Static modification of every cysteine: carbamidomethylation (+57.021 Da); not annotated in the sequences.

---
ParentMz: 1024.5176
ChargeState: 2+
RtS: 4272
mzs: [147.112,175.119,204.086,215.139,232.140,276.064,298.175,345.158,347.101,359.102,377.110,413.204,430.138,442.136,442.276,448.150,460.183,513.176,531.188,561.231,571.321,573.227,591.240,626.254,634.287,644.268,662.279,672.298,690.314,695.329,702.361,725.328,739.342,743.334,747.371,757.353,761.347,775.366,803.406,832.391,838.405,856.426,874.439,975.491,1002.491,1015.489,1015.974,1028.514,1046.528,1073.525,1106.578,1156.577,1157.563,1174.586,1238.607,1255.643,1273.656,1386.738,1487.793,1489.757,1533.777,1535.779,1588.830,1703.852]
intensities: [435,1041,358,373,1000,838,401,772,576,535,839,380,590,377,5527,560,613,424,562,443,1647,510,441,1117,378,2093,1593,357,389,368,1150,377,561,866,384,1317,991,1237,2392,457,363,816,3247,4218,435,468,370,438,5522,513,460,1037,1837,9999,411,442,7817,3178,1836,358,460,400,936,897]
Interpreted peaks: 175.119 = y(1) | 215.139 = int TL | 232.140 = y(2) | 276.064 = int CD | 345.158 = b(3) | 347.101 = int ACD | 359.102 = int CDT-H2O | 377.110 = int CDT | 442.276 = y(4) | 448.150 = int ACDT | 460.183 = b(4) | 561.231 = b(5) | 571.321 = y(5) | 634.287 = a(6) | 644.268 = b(6)-H2O | 662.279 = b(6) | 702.361 = y(6) | 747.371 = a(7) | 757.353 = b(7)-H2O | 775.366 = b(7) | 803.406 = y(7) | 856.426 = b(8)-H2O | 874.439 = b(8) | 975.491 = y(9) | 1002.491 = b(9) | 1028.514 = y(10)-H2O | 1046.528 = y(10) | 1073.525 = b(10) | 1156.577 = b(11)-H2O | 1157.563 = b(11)-NH3 | 1174.586 = b(11) | 1255.643 = y(12)-H2O | 1273.656 = y(12) | 1386.738 = y(13) | 1487.793 = y(14) | 1588.830 = y(15) | 1703.852 = y(16)
First choice: IACDTTLVQATATMEPIGR [90%]
Formula: C85H146N24O30S2; Calculated mass: 2047.0078 Da; Error: +6.3 ppm; Share of listed intensity explained: 84%; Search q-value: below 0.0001; Protein: Guanine nucleotide-binding protein G(I)/G(S)/G(T) subunit beta-1 (A0A7M7QLJ8); Protein positions: 24-42; Species: Nasonia vitripennis; Measured neutral mass: 2047.021 Da; Order not shown by the fragments: I1-C3, P16-I17

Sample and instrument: Species of origin: Nasonia vitripennis. Protein cleavage by trypsin. Tandem mass spectra were obtained on Q Exactive HF.